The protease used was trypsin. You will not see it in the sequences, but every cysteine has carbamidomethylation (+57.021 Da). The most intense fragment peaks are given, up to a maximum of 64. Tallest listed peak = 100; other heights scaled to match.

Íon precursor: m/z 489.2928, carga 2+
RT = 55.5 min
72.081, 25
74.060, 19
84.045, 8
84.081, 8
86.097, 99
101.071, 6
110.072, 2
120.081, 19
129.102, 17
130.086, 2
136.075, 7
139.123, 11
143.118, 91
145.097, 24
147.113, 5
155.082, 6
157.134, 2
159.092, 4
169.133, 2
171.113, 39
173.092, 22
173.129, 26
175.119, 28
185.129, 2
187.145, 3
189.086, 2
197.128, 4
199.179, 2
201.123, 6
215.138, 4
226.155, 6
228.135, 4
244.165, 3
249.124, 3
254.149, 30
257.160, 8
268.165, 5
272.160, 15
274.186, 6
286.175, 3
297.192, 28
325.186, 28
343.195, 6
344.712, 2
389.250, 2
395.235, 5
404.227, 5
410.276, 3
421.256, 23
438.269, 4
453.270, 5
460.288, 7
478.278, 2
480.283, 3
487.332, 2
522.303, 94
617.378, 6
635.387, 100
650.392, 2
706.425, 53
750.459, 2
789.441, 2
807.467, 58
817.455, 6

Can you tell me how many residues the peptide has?
It has 9 residues.

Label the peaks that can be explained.
y1 +R (175.119) | y2 +V (274.186) | y3 +F (421.256) | y4 +T (522.303) | y5 +L (635.387) | y6 +A (706.425) | y7 +T (807.467) | b2 +GL (171.113) | b3 +T (272.160) | b4 +A (343.195) | y2-NH3 (257.160) | y3-NH3 (404.227) | y5-H2O (617.378) | y6-H2O++ (344.712) | y7-H2O++ (395.235) | b3-H2O (254.149) | b4-H2O (325.186) | b5-H2O (438.269) | a2 (143.118) | a3 (244.165) | prec-H2O++ (480.283) | internal TA-CO (145.097) | internal TA-H2O (155.082) | internal AL-CO (157.134) | internal TA (173.092) | internal AL (185.129) | internal LT-CO (187.145) | internal LT-H2O (197.128) | internal LT (215.138) | internal TF (249.124) | internal LTA-H2O (268.165) | internal LTA (286.175) | Imm-V (72.081) | Imm-T (74.060) | Imm-L/I (86.097) | Imm-F (120.081)

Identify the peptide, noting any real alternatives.
- GLTALTFVR - 99%

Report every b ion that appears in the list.
b2, b3 and b4.

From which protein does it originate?
Probable quinone oxidoreductase (SMACR_01165, A0A8S8ZBI7), residues 132 to 140.

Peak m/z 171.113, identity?
m/z 171.113 is assigned as b2, that is, the first 2 residues (GL), charge 1+.

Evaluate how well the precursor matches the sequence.
Calc. m/z 489.2926, error +0.5 ppm.